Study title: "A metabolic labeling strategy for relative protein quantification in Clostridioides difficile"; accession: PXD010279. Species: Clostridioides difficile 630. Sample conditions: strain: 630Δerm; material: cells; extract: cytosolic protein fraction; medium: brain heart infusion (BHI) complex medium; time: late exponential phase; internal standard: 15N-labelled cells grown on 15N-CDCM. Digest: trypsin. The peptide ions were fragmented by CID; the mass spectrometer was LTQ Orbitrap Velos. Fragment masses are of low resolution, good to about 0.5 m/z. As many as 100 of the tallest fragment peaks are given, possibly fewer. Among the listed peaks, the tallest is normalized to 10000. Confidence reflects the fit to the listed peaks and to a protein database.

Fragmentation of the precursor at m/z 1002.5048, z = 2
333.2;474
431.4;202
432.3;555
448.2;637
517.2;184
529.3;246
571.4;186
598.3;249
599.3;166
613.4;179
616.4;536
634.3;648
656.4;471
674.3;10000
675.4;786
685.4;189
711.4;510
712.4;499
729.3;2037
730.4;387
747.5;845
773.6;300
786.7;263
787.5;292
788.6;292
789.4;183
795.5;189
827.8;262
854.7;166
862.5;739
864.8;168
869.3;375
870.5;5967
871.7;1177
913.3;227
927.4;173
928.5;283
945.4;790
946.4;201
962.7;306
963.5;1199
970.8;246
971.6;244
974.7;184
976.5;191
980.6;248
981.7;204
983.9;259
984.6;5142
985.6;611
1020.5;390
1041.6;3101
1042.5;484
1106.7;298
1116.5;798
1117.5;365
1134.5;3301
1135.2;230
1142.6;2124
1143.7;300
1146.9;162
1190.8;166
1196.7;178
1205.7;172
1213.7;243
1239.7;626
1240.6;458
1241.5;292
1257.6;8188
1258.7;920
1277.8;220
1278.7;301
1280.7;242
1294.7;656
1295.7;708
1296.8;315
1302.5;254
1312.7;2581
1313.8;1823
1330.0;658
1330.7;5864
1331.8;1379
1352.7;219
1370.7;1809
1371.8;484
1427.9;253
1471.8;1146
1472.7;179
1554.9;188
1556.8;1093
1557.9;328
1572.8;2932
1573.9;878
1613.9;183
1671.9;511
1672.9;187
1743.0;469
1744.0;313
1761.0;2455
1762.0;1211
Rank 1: NFAVTTIDTGNPVPEGFPK
Confidence: near certain, 99%
Elemental formula: C91H138N22O29
Precursor error: -2.5 ppm
Intensity explained: 83%
Cleavages seen: 14 of 18
Neutral mass: 2002.995 Da
Assigned peaks: 448.2 = y4 | 674.3 = y6 | 773.6 = y7 | 870.5 = y8 | 984.6 = y9 | 1041.6 = y10 | 1142.6 = y11 | 1257.6 = y12 | 1370.7 = y13 | 1471.8 = y14 | 1572.8 = y15 | 1671.9 = y16 | 333.2 = b3 | 432.3 = b4 | 634.3 = b6 | 747.5 = b7 | 862.5 = b8 | 963.5 = b9 | 1020.5 = b10 | 1134.5 = b11 | 1330.7 = b13 | 1556.8 = b15 | 1613.9 = b16 | 1761.0 = b17 | 431.4 = y4-NH3 | 656.4 = y6-H2O | 1239.7 = y12-H2O | 1352.7 = y13-H2O | 616.4 = b6-H2O | 729.3 = b7-H2O | 1116.5 = b11-H2O | 1213.7 = b12-H2O | 1312.7 = b13-H2O | 675.4 = y6 isotope | 871.7 = y8 isotope | 985.6 = y9 isotope | 1042.5 = y10 isotope | 1143.7 = y11 isotope | 1258.7 = y12 isotope | 1313.8 = b13-H2O isotope | 1331.8 = b13 isotope | 1371.8 = y13 isotope | 1472.7 = y14 isotope | 1557.9 = b15 isotope | 1573.9 = y15 isotope | 1672.9 = y16 isotope | 1762.0 = b17 isotope